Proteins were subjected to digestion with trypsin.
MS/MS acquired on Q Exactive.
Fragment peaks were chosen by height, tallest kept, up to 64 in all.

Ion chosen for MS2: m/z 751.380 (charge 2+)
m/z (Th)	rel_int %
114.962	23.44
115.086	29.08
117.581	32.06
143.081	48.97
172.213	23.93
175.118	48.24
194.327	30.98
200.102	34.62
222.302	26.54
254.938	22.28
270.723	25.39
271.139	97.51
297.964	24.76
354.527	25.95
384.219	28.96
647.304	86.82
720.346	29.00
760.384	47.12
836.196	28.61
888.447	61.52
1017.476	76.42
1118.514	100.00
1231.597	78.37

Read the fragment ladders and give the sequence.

The precursor is at m/z 751.380, its charge is 2+, and its neutral mass is 1500.745 Da.

y series | from C-terminus | start H2O + H+ (19.018):
y1 175.118: +156.100 = R
y? 647.304: +472.186 = an unread stretch
y? 760.384: +113.080 = L/I
y? 888.447: +128.063 = Q
y? 1017.476: +129.029 = E
y? 1118.514: +101.038 = T
y? 1231.597: +113.083 = L/I
From the final y ion to the whole peptide (MH+): 270.16 = a gap that may be N + R (this step gives no order)

In the b series, reading runs from the N-terminus and begins at a proton (1.007):
b2 143.081: +142.074 = a mass that would fit A + A
b3 271.139: +128.058 = Q
b4 384.219: +113.080 = L/I

These steps get as far as <142.074>QLTEQL<472.186>R, leaving the gaps open. L is written for L/I.

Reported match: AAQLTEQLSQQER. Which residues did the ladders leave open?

- AA: calculated 142.074, observed 142.074
- SQQE: calculated 472.192, observed 472.186
Whole peptide: calculated 1500.753 Da, measured 1500.745.

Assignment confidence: 99%
Peak assignments: 115.086 is a2, 143.081 is b2, 175.118 is y1, 200.102 is AQ internal, 271.139 is b3, 384.219 is b4, 647.304 is y5, 760.384 is y6, 888.447 is y7, 1017.476 is y8, 1118.514 is y9, 1231.597 is y10